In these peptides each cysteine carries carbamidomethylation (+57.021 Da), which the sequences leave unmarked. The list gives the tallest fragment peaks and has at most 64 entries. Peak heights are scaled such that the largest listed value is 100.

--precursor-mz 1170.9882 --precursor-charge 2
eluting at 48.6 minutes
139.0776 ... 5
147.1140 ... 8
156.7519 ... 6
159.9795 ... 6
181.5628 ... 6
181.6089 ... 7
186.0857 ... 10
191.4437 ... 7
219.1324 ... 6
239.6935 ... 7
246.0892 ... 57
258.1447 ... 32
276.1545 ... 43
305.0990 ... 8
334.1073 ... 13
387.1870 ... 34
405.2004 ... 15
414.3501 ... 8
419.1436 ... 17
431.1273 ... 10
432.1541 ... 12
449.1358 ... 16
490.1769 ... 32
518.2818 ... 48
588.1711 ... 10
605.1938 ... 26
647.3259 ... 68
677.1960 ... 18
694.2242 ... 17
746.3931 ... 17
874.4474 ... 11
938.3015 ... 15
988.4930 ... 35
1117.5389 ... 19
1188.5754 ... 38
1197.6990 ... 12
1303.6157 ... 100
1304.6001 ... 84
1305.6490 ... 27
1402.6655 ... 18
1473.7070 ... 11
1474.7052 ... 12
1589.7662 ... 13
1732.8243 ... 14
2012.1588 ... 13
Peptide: [+43.0058]-MMNADM[+15.9949]DAVDAENQVELEEK
Assignment confidence: 0.70
Alternatives: [+43.0058]-MM[+15.9949]NADMDAVDAENQVELEEK, 0.20; [+43.0058]-M[+15.9949]MNADMDAVDAENQVELEEK, 0.05
The doubt is over which residue is modified.
From protein: Short coiled-coil protein (SCOC, Q9UIL1); Taxon: Homo sapiens; Observed mass: 2339.962 Da
Annotated peaks for the first candidate:
139.0776 ... 5 (unassigned)
147.1140 ... 8 (y1)
156.7519 ... 6 (unassigned)
159.9795 ... 6 (unassigned)
181.5628 ... 6 (unassigned)
181.6089 ... 7 (unassigned)
186.0857 ... 10 (internal NA)
191.4437 ... 7 (unassigned)
219.1324 ... 6 (unassigned)
239.6935 ... 7 (unassigned)
246.0892 ... 57 (internal MN)
258.1447 ... 32 (y2-H2O)
276.1545 ... 43 (y2)
305.0990 ... 8 (unassigned)
334.1073 ... 13 (internal ADM[+15.9949])
387.1870 ... 34 (y3-H2O)
405.2004 ... 15 (y3)
414.3501 ... 8 (unassigned)
419.1436 ... 17 (unassigned)
431.1273 ... 10 (unassigned)
432.1541 ... 12 (internal MNAD)
449.1358 ... 16 (internal ADM[+15.9949]D)
490.1769 ... 32 (unassigned)
518.2818 ... 48 (y4)
588.1711 ... 10 (unassigned)
605.1938 ... 26 (unassigned)
647.3259 ... 68 (y5)
677.1960 ... 18 (unassigned)
694.2242 ... 17 (unassigned)
746.3931 ... 17 (y6)
874.4474 ... 11 (y7)
938.3015 ... 15 (unassigned)
988.4930 ... 35 (y8)
1117.5389 ... 19 (y9)
1188.5754 ... 38 (y10)
1197.6990 ... 12 (unassigned)
1303.6157 ... 100 (y11)
1304.6001 ... 84 (unassigned)
1305.6490 ... 27 (unassigned)
1402.6655 ... 18 (y12)
1473.7070 ... 11 (y13)
1474.7052 ... 12 (y13 13C)
1589.7662 ... 13 (unassigned)
1732.8243 ... 14 (unassigned)
2012.1588 ... 13 (unassigned)

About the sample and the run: Origin (species): Homo sapiens. Digestion of the proteins employed trypsin. For these spectra the fragmentation method was HCD.